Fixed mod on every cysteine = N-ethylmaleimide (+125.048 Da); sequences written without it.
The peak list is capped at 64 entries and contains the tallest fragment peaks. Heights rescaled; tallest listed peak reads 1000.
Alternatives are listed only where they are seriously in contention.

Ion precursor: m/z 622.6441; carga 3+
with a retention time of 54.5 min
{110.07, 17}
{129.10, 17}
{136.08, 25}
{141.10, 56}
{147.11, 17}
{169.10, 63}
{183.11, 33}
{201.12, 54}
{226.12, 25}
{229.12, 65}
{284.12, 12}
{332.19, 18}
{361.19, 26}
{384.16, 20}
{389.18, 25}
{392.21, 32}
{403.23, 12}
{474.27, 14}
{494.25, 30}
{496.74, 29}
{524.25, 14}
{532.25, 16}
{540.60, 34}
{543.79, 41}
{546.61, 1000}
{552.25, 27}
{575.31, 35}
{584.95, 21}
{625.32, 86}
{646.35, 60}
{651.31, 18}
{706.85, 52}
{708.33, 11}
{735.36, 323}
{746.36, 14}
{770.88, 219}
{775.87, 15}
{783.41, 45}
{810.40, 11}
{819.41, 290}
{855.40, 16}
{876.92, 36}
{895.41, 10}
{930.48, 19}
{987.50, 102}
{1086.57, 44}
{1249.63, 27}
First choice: LDPAGYYVGFHATAAGQK, confident, 99%
Calculated mass: 1864.9108 Da
Matched intensity: 93%
Peak labels:
110.07: imm H
129.10: y1-H2O
136.08: imm Y
141.10: internal-PA-CO
147.11: y1
169.10: internal-PA
201.12: a2
226.12: internal-PAG
229.12: b2
284.12: internal-DPA
332.19: y3
384.16: internal-GYY
389.18: internal-PAGY
392.21: y8^2
403.23: y4
474.27: y5
494.25: y10^2
543.79: y11^2
546.61: y16^3
552.25: internal-PAGYY
575.31: y6
584.95: y17^3
625.32: y12^2
646.35: y7
651.31: internal-PAGYYV
706.85: y13^2
735.36: y14^2
770.88: y15^2
783.41: y8
810.40: y16-H2O^2
819.41: y16^2
876.92: y17^2
930.48: y9
987.50: y10
1086.57: y11
1249.63: y12

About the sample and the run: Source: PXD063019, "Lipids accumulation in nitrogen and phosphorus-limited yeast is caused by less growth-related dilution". The study's record names Yarrowia lipolytica and Rhodotorula toruloides. The sample: strain: IFO0880; material: cells; method: label-free data-dependent acquisition, Orbitrap Fusion Lumos. Peptides were produced with trypsin as the protease. Fragmentation by HCD.